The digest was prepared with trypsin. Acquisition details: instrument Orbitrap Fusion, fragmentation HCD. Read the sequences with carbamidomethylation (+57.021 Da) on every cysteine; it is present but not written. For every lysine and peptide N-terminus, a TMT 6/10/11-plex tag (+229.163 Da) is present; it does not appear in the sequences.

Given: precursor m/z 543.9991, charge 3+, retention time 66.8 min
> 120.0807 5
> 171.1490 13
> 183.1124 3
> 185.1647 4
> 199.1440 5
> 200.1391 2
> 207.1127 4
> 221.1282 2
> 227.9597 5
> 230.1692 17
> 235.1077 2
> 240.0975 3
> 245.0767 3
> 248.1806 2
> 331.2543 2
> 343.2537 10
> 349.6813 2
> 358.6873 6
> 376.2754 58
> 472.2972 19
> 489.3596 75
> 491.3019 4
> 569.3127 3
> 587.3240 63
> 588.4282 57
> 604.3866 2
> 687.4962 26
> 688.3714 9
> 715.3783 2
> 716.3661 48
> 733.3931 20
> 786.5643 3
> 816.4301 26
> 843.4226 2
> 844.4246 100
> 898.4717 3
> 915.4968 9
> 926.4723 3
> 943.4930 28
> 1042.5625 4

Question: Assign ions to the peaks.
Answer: 376.2754 = y1; 489.3596 = y2; 588.4282 = y3; 687.4962 = y4; 786.5643 = y5; 343.2537 = b1; 472.2972 = b2; 587.3240 = b3; 716.3661 = b4; 844.4246 = b5; 943.4930 = b6; 1042.5625 = b7; 569.3127 = b3-18; 926.4723 = b6-17; 688.3714 = a4; 816.4301 = a5; 915.4968 = a6; 171.1490 = VV-28 internal; 199.1440 = VV internal; 245.0767 = ED internal; 230.1692 = whole tag

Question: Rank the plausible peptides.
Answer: LEDEQVVVLK
Reliability: confident, 99%

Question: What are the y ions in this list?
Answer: y1, y2, y3, y4 and y5.

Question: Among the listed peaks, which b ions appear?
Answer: b1, b2, b3, b4, b5, b6 and b7.

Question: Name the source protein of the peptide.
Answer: Myosin heavy chain, muscle (Mhc, P05661), residues 1093 to 1102 (shared; other genes: 2).